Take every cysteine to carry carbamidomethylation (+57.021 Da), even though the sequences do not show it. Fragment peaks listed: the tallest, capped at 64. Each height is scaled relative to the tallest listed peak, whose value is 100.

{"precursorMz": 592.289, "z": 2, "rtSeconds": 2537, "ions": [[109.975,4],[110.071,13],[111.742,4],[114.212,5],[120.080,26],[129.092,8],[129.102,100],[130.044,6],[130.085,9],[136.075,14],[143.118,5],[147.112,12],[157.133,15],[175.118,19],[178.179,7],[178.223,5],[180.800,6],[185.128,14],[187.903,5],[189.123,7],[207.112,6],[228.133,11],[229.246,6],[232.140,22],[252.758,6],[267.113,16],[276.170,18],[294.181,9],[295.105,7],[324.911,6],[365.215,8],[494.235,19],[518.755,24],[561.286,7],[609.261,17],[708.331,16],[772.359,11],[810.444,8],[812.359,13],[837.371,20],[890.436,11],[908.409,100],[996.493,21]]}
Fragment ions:
120.08  immonium F
175.12  y1
232.14  y2
276.17  b2
494.24  y4
518.76  y9++
609.26  y5
708.33  y6
837.37  y7
908.41  y8
Match: FKAEVDFDGR
Confidence: very strong
Mods: none
Formula: C53H78N14O17
Share of listed intensity explained: 42%
Cleavages seen: 8 of 9
Protein match: Proton-coupled zinc antiporter SLC30A9, mitochondrial (SLC30A9, Q6PML9)
Organism: Homo sapiens
Stretches of unproven order: F7-D8

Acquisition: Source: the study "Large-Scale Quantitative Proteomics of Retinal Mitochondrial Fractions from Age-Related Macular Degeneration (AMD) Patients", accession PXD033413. This sample is of Homo sapiens origin. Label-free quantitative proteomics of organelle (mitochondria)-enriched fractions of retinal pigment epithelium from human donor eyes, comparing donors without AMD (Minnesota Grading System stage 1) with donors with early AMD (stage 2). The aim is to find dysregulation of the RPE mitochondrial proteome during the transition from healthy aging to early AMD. Sample conditions: material: retinal pigment epithelium, organelle-enriched fraction; clinical group: early AMD (Minnesota Grading System stage 2). Proteins were proteolysed with trypsin. Tandem mass spectra were obtained on Orbitrap Fusion Lumos.